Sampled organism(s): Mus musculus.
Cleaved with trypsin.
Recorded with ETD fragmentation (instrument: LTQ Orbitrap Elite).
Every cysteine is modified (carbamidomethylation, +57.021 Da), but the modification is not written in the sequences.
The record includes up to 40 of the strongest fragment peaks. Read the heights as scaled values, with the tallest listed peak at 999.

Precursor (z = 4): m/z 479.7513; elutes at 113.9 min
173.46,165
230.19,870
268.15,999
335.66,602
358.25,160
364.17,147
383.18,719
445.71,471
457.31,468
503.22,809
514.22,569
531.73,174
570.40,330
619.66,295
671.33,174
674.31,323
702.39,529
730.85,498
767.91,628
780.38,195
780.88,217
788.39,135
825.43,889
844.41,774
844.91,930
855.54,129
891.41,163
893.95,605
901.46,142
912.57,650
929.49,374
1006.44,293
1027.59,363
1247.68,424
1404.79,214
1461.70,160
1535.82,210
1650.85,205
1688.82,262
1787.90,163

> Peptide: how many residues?
Residues: 16.

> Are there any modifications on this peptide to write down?
The answer is no.

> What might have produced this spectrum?
VLQVIVWGDYGRMDHK
Confidence in the match: 99%

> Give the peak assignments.
* 268.15 = z2
* 844.91 = z14++ M+1
* 825.43 = c14++
* 230.19 = c2
* 503.22 = z8++
* 844.41 = z14++
* 383.18 = z3
* 912.57 = c8
* 767.91 = c13++
* 893.95 = c15++
* 335.66 = z5++
* 514.22 = z4
* 702.39 = c12++
* 730.85 = z12++
* 445.71 = z7++
* 457.31 = c4
* 1247.68 = c11
* 1027.59 = c9
* 570.40 = c5
* 674.31 = z11++
* 1006.44 = z8+H
* 1688.82 = z14+H
* 780.88 = z13++ M+1
* 780.38 = z13++
* 531.73 = z9++
* 671.33 = z5+H
* 891.41 = z7+H
* 358.25 = c3
* 1461.70 = z12+H
* 364.17 = z6++
* 855.54 = c7

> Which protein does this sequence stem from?
Regulating synaptic membrane exocytosis protein 3 (Rims3, Q80U57), residues 235 to 250 (shared; other genes: 1).

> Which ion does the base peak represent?
The peak at m/z 268.15 is the ion z2, which here means the last 2 residues (HK), charge 1+.